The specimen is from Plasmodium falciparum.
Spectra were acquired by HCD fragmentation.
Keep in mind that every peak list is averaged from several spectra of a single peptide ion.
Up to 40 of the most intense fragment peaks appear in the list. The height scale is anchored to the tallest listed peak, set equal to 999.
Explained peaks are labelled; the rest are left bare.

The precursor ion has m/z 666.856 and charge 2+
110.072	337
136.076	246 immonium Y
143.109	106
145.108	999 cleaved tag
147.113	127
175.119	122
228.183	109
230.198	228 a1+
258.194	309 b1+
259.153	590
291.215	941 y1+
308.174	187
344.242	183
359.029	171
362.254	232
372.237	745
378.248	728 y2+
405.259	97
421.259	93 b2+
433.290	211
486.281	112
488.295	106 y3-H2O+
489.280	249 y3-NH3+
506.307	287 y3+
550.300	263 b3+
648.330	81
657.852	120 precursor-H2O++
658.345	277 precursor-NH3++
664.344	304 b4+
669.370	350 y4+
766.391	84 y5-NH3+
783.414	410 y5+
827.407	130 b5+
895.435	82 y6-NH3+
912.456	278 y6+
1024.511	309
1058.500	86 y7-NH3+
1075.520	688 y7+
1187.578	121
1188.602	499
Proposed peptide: (+144.10)-IYENYQSK(+144.10), probability 0.99
Calculated monoisotopic mass: 1331.6965 Da | Explained intensity: 63%